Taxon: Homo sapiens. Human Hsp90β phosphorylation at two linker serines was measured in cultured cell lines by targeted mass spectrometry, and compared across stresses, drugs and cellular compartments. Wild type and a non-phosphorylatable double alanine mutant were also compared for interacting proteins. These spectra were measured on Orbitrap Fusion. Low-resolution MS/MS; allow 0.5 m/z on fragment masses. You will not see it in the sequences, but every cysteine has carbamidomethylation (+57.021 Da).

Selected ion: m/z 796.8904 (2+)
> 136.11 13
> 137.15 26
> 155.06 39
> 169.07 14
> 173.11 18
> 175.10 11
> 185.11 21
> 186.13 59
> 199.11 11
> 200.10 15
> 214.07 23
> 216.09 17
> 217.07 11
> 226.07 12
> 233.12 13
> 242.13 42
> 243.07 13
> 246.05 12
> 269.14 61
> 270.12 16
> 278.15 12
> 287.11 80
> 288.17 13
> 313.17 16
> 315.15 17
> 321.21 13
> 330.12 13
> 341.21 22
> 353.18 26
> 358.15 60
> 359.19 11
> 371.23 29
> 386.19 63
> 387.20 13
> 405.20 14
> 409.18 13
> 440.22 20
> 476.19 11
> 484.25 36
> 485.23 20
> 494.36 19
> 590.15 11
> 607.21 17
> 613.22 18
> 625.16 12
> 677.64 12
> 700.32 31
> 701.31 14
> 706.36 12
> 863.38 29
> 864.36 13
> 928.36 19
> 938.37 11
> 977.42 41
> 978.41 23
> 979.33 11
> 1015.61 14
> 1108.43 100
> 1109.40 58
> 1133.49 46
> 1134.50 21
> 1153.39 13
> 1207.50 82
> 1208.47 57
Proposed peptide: ATNVVMNYSEIESK[Label:13C(6)15N(2)]
Probability: 99%
Modifications: a heavy SILAC label on K14 | Chemical formula: C61[13C]6H109N15[15N]2O25S | Precursor mass error: +1.2 ppm | Source protein: Clathrin interactor 1 (CLINT1, Q14677) | Residues: 14-27 | Observed mass: 1591.766 Da | Order taken from the database: A1-T2
Peaks accounted for: {"136.11": "imm(Y)", "137.15": "y1-H2O", "155.06": "y1", "173.11": "b2", "242.13": "y2", "269.14": "b3-H2O", "287.11": "b3", "353.18": "y3-H2O", "358.15": "a4", "371.23": "y3", "386.19": "b4", "387.20": "b4 13C", "484.25": "y4", "485.23": "b5", "613.22": "y5", "700.32": "y6", "701.31": "y6 13C", "863.38": "y7", "864.36": "y7 13C", "977.42": "y8", "978.41": "y8 13C", "1108.43": "y9", "1207.50": "y10", "1208.47": "y10 13C"}